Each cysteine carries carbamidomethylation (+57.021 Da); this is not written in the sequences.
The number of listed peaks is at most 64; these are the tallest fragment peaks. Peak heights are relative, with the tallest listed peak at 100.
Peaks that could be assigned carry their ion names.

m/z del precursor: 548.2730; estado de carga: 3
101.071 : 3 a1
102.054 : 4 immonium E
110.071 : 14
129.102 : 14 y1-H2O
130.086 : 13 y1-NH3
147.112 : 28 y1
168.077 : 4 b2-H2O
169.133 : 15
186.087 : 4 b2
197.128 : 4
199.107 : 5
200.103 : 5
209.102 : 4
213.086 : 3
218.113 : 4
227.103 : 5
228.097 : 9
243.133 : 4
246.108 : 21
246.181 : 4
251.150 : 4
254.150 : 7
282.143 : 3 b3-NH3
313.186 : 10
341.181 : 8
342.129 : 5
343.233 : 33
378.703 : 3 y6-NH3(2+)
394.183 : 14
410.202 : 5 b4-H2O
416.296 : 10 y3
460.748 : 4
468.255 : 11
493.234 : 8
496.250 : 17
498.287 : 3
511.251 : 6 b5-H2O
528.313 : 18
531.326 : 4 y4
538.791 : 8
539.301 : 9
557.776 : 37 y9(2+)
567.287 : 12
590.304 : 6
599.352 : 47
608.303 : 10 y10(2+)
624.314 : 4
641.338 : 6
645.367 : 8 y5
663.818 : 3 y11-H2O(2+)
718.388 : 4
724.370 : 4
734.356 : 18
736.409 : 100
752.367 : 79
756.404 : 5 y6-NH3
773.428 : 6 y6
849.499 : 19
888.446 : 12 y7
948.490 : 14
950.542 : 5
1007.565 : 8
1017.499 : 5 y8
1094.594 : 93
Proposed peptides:
1. QGIETPEDQNDLRK [confident]
Modifications: none
Formula: C67H111N21O27
Theoretical neutral mass: 1641.7958 Da
Bonds covered: 10 of 13
Precursor neutral mass: 1641.797 Da
Order not shown by the fragments: Q1-G2, I3-E4, L12-R13

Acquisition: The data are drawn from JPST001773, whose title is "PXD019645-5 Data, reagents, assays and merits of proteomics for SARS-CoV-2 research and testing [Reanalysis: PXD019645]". Deep-scale proteomes of cell line models used in SARS-CoV-2 research (Calu-3, Caco-2, ACE2-transfected A549, Vero E6) and proteome changes upon viral infection of Vero E6 cells, reanalysed here. Cell lysate digested and fractionated offline (about 48 fractions); fractions analysed by LC-MS/MS on an Orbitrap Fusion Lumos, processed with MaxQuant. Protein cleavage by trypsin. The instrument used was Orbitrap Fusion Lumos.